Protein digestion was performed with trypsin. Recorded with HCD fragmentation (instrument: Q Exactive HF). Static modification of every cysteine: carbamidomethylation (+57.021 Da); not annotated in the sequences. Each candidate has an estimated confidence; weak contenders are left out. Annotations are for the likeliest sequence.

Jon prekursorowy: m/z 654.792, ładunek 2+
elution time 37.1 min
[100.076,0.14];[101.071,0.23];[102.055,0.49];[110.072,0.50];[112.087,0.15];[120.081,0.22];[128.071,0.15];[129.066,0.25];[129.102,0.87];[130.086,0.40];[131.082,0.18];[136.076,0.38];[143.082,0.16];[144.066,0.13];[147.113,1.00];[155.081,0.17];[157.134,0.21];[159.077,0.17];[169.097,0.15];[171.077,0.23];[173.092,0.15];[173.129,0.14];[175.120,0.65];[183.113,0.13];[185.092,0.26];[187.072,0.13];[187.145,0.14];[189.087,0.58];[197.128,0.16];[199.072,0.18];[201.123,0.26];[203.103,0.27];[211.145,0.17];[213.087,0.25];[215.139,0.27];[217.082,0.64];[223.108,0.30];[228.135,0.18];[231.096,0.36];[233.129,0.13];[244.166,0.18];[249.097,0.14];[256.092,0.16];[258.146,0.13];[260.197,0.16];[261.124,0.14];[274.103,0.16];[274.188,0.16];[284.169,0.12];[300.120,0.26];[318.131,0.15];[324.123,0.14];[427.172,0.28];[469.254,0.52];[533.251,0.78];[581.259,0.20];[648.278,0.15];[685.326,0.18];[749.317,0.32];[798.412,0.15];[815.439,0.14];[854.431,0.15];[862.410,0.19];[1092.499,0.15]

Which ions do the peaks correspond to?
- 175.120: y1 +R
- 533.251: y4 +PNM[+15.9949]
- 648.278: y5 +D
- 749.317: y6 +T
- 862.410: y7 +L
- 1092.499: y9 +TE
- 217.082: b2 +SE
- 318.131: b3 +T
- 469.254: y4-64
- 685.326: y6-64
- 798.412: y7-64
- 199.072: b2-18
- 300.120: b3-18
- 189.087: a2
- 102.055: Imm-E
- 112.087: Imm-R-17

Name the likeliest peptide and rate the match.
SETELTDPNM[+15.9949]R
How sure: 0.99